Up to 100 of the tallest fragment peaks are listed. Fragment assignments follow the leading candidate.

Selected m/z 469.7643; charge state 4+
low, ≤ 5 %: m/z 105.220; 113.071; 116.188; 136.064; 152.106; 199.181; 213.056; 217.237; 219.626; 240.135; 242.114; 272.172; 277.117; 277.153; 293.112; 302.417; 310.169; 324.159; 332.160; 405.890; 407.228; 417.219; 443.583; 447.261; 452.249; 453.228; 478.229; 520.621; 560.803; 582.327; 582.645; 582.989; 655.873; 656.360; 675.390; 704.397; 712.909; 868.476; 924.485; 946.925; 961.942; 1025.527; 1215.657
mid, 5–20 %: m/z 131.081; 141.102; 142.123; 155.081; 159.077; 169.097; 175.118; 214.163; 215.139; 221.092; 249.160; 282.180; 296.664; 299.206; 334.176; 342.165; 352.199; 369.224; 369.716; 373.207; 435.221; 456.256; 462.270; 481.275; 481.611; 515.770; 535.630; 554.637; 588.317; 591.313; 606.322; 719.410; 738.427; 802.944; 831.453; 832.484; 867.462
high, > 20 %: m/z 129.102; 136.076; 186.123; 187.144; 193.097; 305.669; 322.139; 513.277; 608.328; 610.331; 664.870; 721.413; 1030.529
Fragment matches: 131.081 (internal TG-CO), 136.076 (imm(Y)), 155.081 (internal PG), 159.077 (internal TG), 175.118 (y1), 187.144 (a2), 193.097 (internal GY-CO), 215.139 (b2), 219.626 (y4-H2O^2), 221.092 (internal GY), 242.114 (internal PGS), 249.160 (internal YI-CO), 272.172 (y2), 277.153 (internal YI), 293.112 (internal YE), 296.664 (y6-H2O^2), 299.206 (internal IK(+57.02)), 305.669 (y6^2), 322.139 (internal TGY), 334.176 (internal GYI), 352.199 (y3-NH3), 369.224 (y3), 369.716 (y7^2), 405.890 (y10^3), 407.228 (a4), 417.219 (b4-H2O), 435.221 (b4), 443.583 (y11^3), 447.261 (internal GYII), 456.256 (y4), 462.270 (internal IK(+57.02)Y), 478.229 (internal K(+57.02)YE), 481.275 (y12^3), 481.611 (y12^3 13C), 513.277 (y5), 515.770 (y9^2), 535.630 (b14^3), 554.637 (y14^3), 560.803 (b9-H2O^2), 588.317 (y15^3), 591.313 (internal IK(+57.02)YE), 606.322 (internal K(+57.02)YEK), 608.328 (y10^2), 610.331 (y6), 655.873 (y11-H2O^2), 656.360 (y11-NH3^2), 664.870 (y11^2), 721.413 (y12^2), 738.427 (y7), 802.944 (b14^2), 831.453 (y14^2), 867.462 (y8), 1030.529 (y9), 1215.657 (y10)
Rank 1: ITGYIIK(+57.02)YEKPGSPPR
ID confidence: 90%
Runners-up: none
Modifications: carbamidomethylation on K7 | Calculated monoisotopic mass: 1875.0254 Da | Explained intensity: 76% | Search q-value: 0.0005 | Species: Homo sapiens

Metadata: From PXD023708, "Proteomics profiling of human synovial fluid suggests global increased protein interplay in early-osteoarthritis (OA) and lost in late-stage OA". Origin (species): Homo sapiens. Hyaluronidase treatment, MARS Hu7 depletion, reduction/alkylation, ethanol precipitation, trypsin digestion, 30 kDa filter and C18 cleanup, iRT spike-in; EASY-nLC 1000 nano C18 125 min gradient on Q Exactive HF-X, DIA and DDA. Experimental condition: material: synovial fluid; clinical group: knee osteoarthritis. The protease here was trypsin. Which instrument and fragmentation? Q Exactive HF-X and HCD.